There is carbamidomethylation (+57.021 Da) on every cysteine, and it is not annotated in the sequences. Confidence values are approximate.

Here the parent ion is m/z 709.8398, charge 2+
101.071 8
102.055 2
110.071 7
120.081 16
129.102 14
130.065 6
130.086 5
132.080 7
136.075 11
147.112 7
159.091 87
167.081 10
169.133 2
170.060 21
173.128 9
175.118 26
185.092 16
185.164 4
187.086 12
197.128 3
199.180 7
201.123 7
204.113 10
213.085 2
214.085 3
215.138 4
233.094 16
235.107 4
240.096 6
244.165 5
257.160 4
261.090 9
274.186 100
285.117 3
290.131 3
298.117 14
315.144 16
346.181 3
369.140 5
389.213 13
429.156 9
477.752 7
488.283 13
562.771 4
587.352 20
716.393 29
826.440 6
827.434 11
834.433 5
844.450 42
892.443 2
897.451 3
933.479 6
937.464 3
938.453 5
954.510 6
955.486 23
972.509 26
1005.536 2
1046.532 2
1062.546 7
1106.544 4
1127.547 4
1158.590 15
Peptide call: EMWQQEVVDVR (confidence 99%)
Modified residues: none | Calculated monoisotopic mass: 1417.6660 Da | Error: -0.7 ppm | Matched intensity: 62% | Bond coverage: 9 of 10 | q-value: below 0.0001 | Taxon: Mytilus edulis | Residues the ladder does not order: E1-M2
Fragment ions: [(101.071, "imm. Q"), (102.055, "a1"), (159.091, "imm. W"), (175.118, "y1"), (233.094, "a2"), (257.160, "y2-NH3"), (261.090, "b2"), (274.186, "y2"), (315.144, "int. WQ"), (389.213, "y3"), (429.156, "b3-H2O"), (477.752, "y8-H2O²⁺"), (488.283, "y4"), (587.352, "y5"), (716.393, "y6"), (826.440, "y7-H2O"), (844.450, "y7"), (955.486, "y8-NH3"), (972.509, "y8"), (1158.590, "y9")]

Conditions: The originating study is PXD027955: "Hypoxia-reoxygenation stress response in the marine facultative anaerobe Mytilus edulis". Taxonomy: Mytilus edulis. Conditions of this sample: material: digestive gland mitochondria; extract: phosphoprotein enrichment; treatment: hypoxia-reoxygenation (10 min anoxia, 15 min reoxygenation). The proteins had been digested by trypsin. The experiment used Q Exactive as its mass spectrometer.